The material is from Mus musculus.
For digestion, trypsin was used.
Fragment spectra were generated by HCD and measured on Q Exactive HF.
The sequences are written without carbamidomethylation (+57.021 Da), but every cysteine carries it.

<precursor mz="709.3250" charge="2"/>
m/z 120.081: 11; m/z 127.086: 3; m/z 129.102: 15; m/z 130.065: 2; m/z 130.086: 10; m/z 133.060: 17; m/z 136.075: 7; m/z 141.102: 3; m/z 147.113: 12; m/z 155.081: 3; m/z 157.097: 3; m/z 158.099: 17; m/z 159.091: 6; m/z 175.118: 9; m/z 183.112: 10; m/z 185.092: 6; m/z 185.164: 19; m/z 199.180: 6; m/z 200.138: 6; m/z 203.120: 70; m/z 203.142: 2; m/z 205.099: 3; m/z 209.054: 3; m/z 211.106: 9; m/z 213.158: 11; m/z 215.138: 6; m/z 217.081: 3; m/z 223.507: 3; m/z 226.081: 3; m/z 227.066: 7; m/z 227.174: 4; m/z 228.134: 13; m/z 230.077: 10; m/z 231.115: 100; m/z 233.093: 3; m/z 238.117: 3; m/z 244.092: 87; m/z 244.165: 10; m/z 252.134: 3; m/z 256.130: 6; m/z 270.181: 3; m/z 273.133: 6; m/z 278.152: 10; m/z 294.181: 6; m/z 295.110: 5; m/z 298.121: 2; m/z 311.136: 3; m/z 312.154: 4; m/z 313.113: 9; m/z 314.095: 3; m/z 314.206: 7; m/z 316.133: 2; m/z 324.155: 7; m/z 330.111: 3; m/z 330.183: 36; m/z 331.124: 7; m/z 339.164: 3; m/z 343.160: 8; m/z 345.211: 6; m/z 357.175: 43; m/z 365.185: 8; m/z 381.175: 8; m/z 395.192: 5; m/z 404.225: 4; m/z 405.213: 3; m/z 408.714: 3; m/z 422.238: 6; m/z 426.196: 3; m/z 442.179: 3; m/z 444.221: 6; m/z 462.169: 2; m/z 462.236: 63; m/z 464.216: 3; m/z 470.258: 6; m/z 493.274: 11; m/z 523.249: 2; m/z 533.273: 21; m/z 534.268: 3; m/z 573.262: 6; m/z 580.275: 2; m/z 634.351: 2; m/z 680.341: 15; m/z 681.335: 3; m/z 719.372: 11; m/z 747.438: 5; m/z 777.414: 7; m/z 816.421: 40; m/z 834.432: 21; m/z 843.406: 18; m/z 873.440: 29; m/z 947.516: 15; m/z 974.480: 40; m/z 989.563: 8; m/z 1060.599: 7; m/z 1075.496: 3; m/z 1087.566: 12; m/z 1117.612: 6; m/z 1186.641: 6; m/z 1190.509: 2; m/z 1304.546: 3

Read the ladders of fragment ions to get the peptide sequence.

Precursor (2+) at m/z 709.3250: neutral mass 1416.635 Da.

y series | from C-terminus | start H2O + H+ (19.018):
y1 147.113: +128.095 = K
y2 278.152: +131.039 = M
y3 365.185: +87.033 = S
y4 462.236: +97.051 = P
y5 533.273: +71.037 = A
y6 680.341: +147.068 = F
y7 843.406: +163.065 = Y
y9 1075.496: +232.090 = tentatively M + T, order unknown
y10 1190.509: +115.013 = D
y11 1304.546: +114.037 = N
Last y -> MH+ (whole peptide): 113.10 = L/I

b ions: N-terminus first, starting mass one proton (1.007):
b2 228.134: +227.127 = tentatively A + R, or L/I + N, or Q + V, order unknown
b3 343.160: +115.026 = D

What the steps support is LND[232.090]YFAPSMK; they leave the rest open. Mass does not tell L from I, so L stands for either.

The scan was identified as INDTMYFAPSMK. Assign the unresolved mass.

232.090 = TM (calculated 232.088)
The whole peptide comes to 1416.642 Da, against 1416.635 measured.

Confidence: 99%
Fragment annotation:
- 147.113: y1
- 278.152: y2
- 365.185: y3
- 462.236: y4
- 533.273: y5
- 680.341: y6
- 843.406: y7
- 1075.496: y9
- 1190.509: y10
- 1304.546: y11
- 228.134: b2
- 343.160: b3
- 129.102: y1-H2O
- 130.086: y1-NH3
- 444.221: y4-H2O
- 211.106: b2-NH3
- 426.196: b4-H2O
- 200.138: a2
- 238.117: int. APS-H2O
- 256.130: int. APS
- 298.121: int. PSM-H2O
- 313.113: int. NDT-H2O
- 316.133: int. PSM
- 331.124: int. NDT
- 442.179: int. MYF
- 120.081: imm(F)
- 136.075: imm(Y)